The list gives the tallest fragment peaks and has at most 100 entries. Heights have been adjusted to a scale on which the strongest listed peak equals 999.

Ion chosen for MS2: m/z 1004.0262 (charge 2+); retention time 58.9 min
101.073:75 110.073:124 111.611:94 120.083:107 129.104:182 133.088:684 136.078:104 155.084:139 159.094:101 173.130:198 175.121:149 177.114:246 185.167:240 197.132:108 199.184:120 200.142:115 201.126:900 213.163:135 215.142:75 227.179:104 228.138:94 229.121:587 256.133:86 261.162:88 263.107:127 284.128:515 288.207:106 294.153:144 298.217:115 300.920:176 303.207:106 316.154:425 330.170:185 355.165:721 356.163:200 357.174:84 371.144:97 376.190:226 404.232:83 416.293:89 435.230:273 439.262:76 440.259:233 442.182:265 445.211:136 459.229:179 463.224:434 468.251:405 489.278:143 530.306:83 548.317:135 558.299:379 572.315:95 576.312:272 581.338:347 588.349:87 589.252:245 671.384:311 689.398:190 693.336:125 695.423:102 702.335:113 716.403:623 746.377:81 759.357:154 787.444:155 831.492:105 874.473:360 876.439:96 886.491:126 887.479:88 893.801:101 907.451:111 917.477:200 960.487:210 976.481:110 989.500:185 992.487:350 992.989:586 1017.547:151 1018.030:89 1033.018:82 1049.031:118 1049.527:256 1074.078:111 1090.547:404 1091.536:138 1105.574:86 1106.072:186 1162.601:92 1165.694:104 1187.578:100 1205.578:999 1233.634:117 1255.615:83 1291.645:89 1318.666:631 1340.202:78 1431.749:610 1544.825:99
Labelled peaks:
y1 +R 175.121
y2 +I 288.207
y6 716.403
y7 +A 787.444
y8 +S 874.473
y9 +D 989.500
y10 +T 1090.547
y11 +D 1205.578
y12 +I 1318.666
y13 +L 1431.749
y14 +I 1544.825
b2 +TV 201.126
b3 +D 316.154
b4 +F 463.224
b5 +I 576.312
b6 +L 689.398
b12 1291.645
y11-H2O 1187.578
b4-H2O 445.211
b5-H2O 558.299
b6-H2O 671.384
a2 173.130
a4 435.230
a5 548.317
int. SAP 256.133
int. IDT 330.170
int. DFI 376.190
int. DFIL 489.278
immonium F 120.083
Match: TVDFILIDTDSAPTTEIR
Match confidence: probable
Could also be: none in contention
Molecular formula: C88H143N21O32 | Precursor mass error: +8.5 ppm | Matched intensity: 42% | Bond coverage: 13 of 17 | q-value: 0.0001 | Precursor neutral mass: 2006.038 Da | Order not fixed by the main ion series: T1-V2, P13-E16

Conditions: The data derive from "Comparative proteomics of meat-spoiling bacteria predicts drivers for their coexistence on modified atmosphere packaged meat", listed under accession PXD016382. Sample details: material: bacterial cells; medium: meat simulation medium; time: exponential growth phase. Proteolytic enzyme: trypsin. Acquisition: HCD on Q Exactive HF-X.